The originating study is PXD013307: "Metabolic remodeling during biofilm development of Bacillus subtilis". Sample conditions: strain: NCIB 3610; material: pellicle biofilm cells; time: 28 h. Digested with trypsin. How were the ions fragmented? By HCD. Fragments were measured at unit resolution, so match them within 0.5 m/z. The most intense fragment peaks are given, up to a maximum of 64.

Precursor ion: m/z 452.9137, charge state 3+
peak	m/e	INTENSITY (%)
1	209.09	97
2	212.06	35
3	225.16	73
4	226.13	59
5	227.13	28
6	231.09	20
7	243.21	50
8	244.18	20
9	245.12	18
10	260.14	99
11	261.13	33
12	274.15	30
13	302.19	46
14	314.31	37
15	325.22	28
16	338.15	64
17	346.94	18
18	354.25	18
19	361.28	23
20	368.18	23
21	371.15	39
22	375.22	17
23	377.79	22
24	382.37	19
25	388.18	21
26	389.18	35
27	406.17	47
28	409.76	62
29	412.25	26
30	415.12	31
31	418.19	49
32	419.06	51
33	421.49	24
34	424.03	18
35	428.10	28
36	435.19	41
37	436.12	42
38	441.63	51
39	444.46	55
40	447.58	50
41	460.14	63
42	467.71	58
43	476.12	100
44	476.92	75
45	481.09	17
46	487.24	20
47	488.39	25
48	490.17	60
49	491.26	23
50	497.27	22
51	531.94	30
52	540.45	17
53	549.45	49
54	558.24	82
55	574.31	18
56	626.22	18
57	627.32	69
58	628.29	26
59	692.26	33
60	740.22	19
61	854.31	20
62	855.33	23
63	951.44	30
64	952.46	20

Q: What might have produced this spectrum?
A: NKYPNLHTEIK - confident

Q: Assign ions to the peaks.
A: 260.14: y2, 389.18: y3, 490.17: y4, 627.32: y5, 314.31: y5++, 371.15: y6++, 854.31: y7, 428.10: y7++, 951.44: y8, 558.24: y9++, 415.12: y10+++, 243.21: b2, 406.17: b3, 549.45: b9++, 388.18: b3-H2O, 540.45: b9-H2O++, 491.26: y4 M+1, 628.29: y5 M+1, 952.46: y8 M+1

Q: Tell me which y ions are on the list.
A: y2, y3, y4, y5, y6, y7, y8, y9 and y10.

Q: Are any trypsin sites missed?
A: 1, on the C-terminal side of K2.

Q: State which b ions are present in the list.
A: b2, b3 and b9.

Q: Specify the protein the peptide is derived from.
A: Intracellular iron chaperone frataxin (fra, Q797E6), residues 29 to 39.